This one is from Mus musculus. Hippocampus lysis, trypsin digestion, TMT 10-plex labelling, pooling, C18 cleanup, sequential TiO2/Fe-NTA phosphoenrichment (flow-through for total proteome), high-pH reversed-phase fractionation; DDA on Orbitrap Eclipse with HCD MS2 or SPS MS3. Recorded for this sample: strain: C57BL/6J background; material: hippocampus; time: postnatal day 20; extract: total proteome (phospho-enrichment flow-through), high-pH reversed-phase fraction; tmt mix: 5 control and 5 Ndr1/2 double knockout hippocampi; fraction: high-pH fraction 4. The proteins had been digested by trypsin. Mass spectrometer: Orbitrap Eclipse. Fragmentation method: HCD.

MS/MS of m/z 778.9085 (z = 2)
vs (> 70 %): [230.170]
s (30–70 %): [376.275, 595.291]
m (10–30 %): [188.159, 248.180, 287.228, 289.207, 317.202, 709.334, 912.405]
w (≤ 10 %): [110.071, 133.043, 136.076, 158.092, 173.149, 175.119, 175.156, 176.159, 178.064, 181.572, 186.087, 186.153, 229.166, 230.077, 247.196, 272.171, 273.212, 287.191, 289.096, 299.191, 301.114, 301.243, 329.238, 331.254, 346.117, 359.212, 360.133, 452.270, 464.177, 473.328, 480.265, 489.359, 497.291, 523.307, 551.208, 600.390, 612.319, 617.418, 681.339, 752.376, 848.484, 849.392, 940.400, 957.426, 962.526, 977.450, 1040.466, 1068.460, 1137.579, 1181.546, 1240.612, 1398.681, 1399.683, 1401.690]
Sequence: [+229.1629]-SYDNAC[+57.0215]QIK[+229.1629] (0.99)
Mods: a TMT 6/10/11-plex tag on the N-terminus, carbamidomethylation on C6 and a TMT 6/10/11-plex tag on K9
Calculated mass: 1555.8070 Da
Bonds covered: 7 of 8
Protein: Tomoregulin-2 (Tmeff2, Q9QYM9)
Position in protein: 201-209
Taxon: Mus musculus
Residues whose order the peaks leave open: A5-C6
Explained peaks: 133.04 (immonium C(cam)) | 136.08 (immonium Y) | 230.17 (cleaved tag) | 289.21 (a(1)) | 301.11 (internal-DNA) | 317.20 (b(1)) | 346.12 (internal-NAC[+57.0215]) | 360.13 (internal-AC[+57.0215]Q) | 376.28 (y(1)) | 452.27 (a(2)) | 464.18 (internal-YDNA) | 480.27 (b(2)) | 489.36 (y(2)) | 595.29 (b(3)) | 600.39 (y(3)-NH3) | 617.42 (y(3)) | 681.34 (a(4)) | 709.33 (b(4)) | 848.48 (y(5)) | 912.41 (a(6)) | 940.40 (b(6)) | 962.53 (y(6)) | 1040.47 (a(7)) | 1068.46 (b(7)) | 1181.55 (b(8)) | 1240.61 (y(8))